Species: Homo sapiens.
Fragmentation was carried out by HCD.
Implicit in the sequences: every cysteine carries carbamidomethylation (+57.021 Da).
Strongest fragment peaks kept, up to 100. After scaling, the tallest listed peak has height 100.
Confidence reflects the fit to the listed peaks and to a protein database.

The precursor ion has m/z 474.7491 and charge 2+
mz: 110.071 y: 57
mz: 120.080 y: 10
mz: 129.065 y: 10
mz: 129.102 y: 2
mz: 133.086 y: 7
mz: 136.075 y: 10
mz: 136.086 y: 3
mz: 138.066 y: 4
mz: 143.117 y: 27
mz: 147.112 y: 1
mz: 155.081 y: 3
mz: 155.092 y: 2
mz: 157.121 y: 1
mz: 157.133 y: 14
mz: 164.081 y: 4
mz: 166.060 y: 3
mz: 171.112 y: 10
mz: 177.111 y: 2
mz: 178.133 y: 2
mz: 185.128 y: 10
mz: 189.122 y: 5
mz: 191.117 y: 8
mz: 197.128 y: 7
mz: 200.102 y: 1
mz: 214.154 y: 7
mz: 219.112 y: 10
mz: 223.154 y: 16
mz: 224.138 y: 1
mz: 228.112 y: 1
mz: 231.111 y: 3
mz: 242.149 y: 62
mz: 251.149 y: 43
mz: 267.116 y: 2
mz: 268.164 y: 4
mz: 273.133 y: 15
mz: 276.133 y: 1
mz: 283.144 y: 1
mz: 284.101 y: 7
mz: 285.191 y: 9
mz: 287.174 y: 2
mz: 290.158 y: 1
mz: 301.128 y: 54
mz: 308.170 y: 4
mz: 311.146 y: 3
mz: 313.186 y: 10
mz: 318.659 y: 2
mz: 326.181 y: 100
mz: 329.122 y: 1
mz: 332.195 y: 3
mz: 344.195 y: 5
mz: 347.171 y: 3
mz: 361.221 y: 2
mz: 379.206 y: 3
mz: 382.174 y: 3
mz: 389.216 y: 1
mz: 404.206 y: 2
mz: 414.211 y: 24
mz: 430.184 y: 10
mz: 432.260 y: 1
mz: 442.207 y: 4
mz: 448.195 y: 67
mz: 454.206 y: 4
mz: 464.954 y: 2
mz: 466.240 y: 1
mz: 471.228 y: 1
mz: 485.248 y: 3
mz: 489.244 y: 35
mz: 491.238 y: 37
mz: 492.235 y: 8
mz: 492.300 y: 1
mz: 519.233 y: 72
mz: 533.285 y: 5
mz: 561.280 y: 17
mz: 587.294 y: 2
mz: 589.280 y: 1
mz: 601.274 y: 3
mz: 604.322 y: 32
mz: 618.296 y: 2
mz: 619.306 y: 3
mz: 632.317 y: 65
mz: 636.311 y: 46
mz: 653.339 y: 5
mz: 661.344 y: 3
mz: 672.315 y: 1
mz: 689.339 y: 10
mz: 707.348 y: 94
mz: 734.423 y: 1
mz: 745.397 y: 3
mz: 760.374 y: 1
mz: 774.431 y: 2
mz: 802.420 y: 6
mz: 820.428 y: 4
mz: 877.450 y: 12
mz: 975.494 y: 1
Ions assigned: y2 = 189.122, y3 = 326.181, y4 = 489.244, y5 = 636.311, y5^2+ = 318.659, y6 = 707.348, y7 = 820.428, y8 = 877.450, b2 = 129.065, b3 = 242.149, b4 = 313.186, b7 = 760.374, y2-H2O = 171.112, y3-H2O = 308.170, b3-H2O = 224.138, a3 = 214.154, a4 = 285.191, precursor-NH3^2+ = 466.240, internal IAF = 332.195, internal AFY = 382.174, internal GIAF = 389.216, internal YHL = 414.211, internal FYH = 448.195, internal AFYH = 519.233, internal FYHL = 561.280, imm(H) = 110.071, imm(F) = 120.080, imm(Y) = 136.075
Putative peptide: AGIAFYHLG
Confidence: near certain, 99%
Could also be: none close
PTMs: none
Elemental formula: C46H65N11O11
Calculated monoisotopic mass: 947.4865 Da
Error: -3.0 ppm
Matched intensity: 58%
Source protein: Tetratricopeptide repeat protein 9B (TTC9B, Q8N6N2)
Measured neutral mass: 947.484 Da
Stretches of unproven order: L8-G9